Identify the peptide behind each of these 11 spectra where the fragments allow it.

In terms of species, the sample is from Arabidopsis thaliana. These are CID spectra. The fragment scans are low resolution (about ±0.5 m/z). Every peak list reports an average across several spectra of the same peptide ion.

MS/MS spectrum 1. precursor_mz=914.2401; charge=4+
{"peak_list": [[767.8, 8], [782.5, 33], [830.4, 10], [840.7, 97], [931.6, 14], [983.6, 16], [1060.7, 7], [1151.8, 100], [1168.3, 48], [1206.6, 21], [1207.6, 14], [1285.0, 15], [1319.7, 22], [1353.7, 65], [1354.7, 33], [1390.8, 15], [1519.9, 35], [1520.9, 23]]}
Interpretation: [+304.2054]-EGPETIGAFIAEPVMGAGGVIPPPATYFEK[+304.2054]
Est. probability: 60%
Other contenders: none
Ion assignments: 840.7: y13++, 931.6: b6, 1168.3: y20++, 1206.6: b9, 1207.6: b9 13C, 1319.7: b10, 1353.7: y9, 1354.7: y9 13C, 1390.8: b11, 1519.9: b12, 1520.9: b12 13C

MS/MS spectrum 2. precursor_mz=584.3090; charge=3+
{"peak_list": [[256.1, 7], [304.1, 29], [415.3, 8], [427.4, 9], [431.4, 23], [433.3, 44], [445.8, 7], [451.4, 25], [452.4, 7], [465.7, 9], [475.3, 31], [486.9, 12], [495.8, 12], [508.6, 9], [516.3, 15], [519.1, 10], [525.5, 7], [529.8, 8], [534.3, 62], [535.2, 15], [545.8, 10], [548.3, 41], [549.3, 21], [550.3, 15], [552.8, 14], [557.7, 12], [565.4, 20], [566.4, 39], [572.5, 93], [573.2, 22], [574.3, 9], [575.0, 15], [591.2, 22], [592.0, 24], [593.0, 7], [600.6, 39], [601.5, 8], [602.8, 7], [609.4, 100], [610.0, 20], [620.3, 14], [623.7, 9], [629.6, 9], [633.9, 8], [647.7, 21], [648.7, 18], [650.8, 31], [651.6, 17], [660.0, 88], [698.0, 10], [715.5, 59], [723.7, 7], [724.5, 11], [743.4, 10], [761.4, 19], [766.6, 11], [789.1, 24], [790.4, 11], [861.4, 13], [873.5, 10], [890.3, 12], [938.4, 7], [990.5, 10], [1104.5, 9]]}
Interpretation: [+304.2054]-GILSDAENLTEER
Est. probability: 99%
Other contenders: none
Ion assignments: 304.1: y2, 415.3: y3-H2O, 431.4: b6++, 433.3: y3, 445.8: y7++, 475.3: b2, 486.9: b7-H2O++, 495.8: b7++, 516.3: y4-H2O, 529.8: y9-H2O++, 534.3: y4, 535.2: y4 13C, 552.8: b8++, 600.6: b9-H2O++, 609.4: b9++, 650.8: b10-H2O++, 660.0: b10++, 715.5: b11-H2O++, 724.5: b11++, 761.4: y6, 789.1: b12++, 790.4: b5, 861.4: b6, 890.3: y7, 990.5: b7, 1104.5: b8

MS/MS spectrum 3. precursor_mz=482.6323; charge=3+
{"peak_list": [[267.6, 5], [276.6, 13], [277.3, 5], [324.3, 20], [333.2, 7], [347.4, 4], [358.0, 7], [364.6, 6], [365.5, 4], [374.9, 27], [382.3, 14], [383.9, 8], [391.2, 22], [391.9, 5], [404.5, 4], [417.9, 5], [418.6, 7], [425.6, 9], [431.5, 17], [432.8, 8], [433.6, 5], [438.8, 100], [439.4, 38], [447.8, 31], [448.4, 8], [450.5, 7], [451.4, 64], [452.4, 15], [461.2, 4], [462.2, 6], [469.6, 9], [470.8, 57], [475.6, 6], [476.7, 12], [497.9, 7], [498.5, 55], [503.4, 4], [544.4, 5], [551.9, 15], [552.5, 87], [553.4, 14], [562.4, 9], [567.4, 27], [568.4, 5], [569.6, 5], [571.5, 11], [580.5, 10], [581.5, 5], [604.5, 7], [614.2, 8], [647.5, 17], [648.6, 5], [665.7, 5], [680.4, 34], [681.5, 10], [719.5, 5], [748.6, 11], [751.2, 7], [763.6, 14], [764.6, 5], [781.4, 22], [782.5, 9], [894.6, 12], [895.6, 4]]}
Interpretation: [+304.2054]-FDITLTK[+304.2054]
Est. probability: 99%
Other contenders: none
Ion assignments: 374.9: y4-H2O++, 382.3: b4-H2O++, 383.9: y4++, 391.2: b4++, 431.5: y5-H2O++, 438.8: b5-H2O++, 447.8: b5++, 451.4: y1, 476.7: prec-H2O+++, 497.9: y6++, 498.5: b6++, 552.5: y2, 553.4: y2 13C, 567.4: b2, 568.4: b2 13C, 647.5: y3-H2O, 680.4: b3, 681.5: b3 13C, 781.4: b4, 782.5: b4 13C, 894.6: b5, 895.6: b5 13C

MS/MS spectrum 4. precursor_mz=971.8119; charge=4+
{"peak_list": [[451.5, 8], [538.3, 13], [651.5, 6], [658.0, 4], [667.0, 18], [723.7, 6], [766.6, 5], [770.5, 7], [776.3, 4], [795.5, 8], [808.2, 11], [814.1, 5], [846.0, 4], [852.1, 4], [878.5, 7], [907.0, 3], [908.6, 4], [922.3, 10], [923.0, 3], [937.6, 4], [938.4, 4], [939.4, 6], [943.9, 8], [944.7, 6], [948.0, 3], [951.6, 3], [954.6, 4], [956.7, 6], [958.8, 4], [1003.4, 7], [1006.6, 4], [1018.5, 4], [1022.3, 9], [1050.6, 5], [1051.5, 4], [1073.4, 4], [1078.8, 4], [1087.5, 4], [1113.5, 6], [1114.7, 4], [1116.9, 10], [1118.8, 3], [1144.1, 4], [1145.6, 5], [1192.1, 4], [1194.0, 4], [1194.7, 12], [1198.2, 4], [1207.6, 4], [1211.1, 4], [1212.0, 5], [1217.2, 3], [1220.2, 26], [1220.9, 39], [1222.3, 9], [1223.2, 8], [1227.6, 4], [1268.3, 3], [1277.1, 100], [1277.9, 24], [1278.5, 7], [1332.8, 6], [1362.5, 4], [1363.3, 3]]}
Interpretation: [+304.2054]-VTLPAPLNFVNVHLYQNTILPTQQGGLISK[+304.2054]
Est. probability: 90%
Other contenders: none
Ion assignments: 538.3: y2, 651.5: y3, 667.0: y10++, 878.5: y6, 951.6: y15++, 1006.6: y7, 1220.2: b19++, 1277.1: b20++, 1332.8: y10

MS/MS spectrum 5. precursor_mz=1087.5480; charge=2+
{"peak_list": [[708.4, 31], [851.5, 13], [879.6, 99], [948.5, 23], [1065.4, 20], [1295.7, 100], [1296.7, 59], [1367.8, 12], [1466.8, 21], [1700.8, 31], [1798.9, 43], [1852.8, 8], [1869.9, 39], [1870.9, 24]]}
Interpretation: [+304.2054]-AVC[+57.0215]MISNN[+0.9840]TAVAEVFSR
Est. probability: 50%
Other contenders: [+304.2054]-AVC[+57.0215]MISN[+0.9840]NTAVAEVFSR (confidence 40%)
The peaks do not settle the modification site.
Ion assignments, taking the likeliest candidate: 708.4: y6, 851.5: a5, 879.6: b5, 948.5: b6-H2O, 1295.7: y12, 1367.8: b10, 1466.8: b11, 1798.9: y16

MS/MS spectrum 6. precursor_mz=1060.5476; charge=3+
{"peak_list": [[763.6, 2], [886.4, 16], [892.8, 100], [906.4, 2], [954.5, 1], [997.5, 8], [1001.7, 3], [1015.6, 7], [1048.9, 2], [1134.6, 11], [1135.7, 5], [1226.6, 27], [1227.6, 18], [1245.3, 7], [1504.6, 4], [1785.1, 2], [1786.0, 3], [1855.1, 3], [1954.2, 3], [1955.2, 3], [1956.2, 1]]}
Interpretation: [+304.2054]-C[+57.0215]LIAGTVDFIFGNAAVVLQDC[+57.0215]DIHAR
Est. probability: 60%
Other contenders: none
Ion assignments: 886.4: y7, 892.8: b14++, 997.5: y8-NH3, 1001.7: b7-H2O, 1134.6: b8, 1135.7: b8 13C, 1226.6: y10, 1227.6: y10 13C, 1245.3: y23++, 1786.0: y16, 1855.1: b15, 1954.2: b16, 1955.2: b16 13C

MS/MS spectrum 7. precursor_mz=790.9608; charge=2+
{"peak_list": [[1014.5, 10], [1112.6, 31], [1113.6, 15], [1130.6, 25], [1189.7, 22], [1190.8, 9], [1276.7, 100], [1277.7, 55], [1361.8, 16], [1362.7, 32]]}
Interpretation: [+304.2054]-SIYDFTVK[+304.2054]
Est. probability: 45%
Other contenders: [+304.2054]-SLYDFTVK[+304.2054] (confidence 45%)
Mass alone cannot separate the I and L versions.
Ion assignments, taking the likeliest candidate: 1112.6: b7-H2O, 1113.6: b7-H2O 13C, 1130.6: b7, 1189.7: y7, 1190.8: y7 13C

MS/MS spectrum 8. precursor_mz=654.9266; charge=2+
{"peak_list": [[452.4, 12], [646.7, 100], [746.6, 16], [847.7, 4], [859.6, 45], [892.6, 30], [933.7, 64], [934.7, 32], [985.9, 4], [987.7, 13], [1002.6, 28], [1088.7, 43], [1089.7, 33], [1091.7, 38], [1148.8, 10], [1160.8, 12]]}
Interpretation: [+304.2054]-AGQLALK[+304.2054]
Est. probability: 60%
Other contenders: none
Ion assignments: 859.6: y5-NH3, 933.7: y6, 934.7: y6 13C

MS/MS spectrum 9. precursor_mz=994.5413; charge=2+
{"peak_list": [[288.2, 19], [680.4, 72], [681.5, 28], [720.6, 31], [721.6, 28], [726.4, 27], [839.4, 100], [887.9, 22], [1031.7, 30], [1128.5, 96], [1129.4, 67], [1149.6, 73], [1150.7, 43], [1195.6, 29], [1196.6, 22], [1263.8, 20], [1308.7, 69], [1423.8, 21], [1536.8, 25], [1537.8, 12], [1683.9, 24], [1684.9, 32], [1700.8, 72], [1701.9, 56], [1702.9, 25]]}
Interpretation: [+304.2054]-FLDILQDLHGEDLR
Est. probability: 99%
Other contenders: none
Ion assignments: 288.2: y2, 680.4: b3, 681.5: b3 13C, 726.4: y6, 839.4: y7, 1149.6: b7, 1150.7: b7 13C, 1195.6: y10, 1196.6: y10 13C, 1308.7: y11, 1423.8: y12, 1536.8: y13, 1537.8: y13 13C, 1683.9: b12-NH3, 1700.8: b12, 1701.9: b12 13C

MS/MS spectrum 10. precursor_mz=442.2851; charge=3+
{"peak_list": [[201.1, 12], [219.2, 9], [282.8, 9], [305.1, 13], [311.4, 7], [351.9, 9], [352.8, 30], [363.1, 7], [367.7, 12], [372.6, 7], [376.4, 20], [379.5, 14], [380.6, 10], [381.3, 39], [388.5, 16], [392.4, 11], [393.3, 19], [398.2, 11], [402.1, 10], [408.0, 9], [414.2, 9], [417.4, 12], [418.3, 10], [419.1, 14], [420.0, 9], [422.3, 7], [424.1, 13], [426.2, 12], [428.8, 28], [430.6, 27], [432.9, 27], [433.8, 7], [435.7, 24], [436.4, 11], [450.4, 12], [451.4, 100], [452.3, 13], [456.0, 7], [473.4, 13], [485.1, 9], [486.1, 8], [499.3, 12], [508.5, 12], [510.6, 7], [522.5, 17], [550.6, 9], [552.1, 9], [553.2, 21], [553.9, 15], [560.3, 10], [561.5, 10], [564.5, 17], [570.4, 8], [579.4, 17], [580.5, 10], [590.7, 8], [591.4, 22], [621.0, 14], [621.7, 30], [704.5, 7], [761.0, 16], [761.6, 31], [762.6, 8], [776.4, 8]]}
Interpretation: [+304.2054]-ASQLGLK[+304.2054]
Est. probability: 95%
Other contenders: none
Ion assignments: 311.4: y3++, 352.8: b4++, 372.6: b5-H2O++, 376.4: b1, 381.3: b5++, 451.4: y1, 452.3: y1 13C, 564.5: y2, 591.4: b3, 621.7: y3, 704.5: b4, 761.6: b5, 762.6: b5 13C

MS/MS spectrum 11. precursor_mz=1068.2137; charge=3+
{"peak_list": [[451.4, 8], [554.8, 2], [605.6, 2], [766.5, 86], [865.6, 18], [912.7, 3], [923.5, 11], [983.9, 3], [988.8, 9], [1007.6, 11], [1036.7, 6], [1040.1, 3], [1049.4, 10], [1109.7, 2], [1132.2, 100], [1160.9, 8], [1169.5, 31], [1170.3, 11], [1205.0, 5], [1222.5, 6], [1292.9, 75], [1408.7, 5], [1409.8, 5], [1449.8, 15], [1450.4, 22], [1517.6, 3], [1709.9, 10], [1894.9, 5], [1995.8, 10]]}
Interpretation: [+304.2054]-SENWVSNTGESDVNAVTWGVFPAK[+304.2054]
Est. probability: 90%
Other contenders: none
Ion assignments: 451.4: y1, 554.8: y7++, 605.6: y8++, 766.5: y4, 865.6: y5, 912.7: b14++, 988.8: b16-H2O++, 1007.6: b6, 1132.2: b18-H2O++, 1160.9: b19-H2O++, 1169.5: b19++, 1222.5: b8, 1292.9: b21++, 1408.7: b10, 1409.8: b10 13C, 1709.9: b13, 1894.9: b15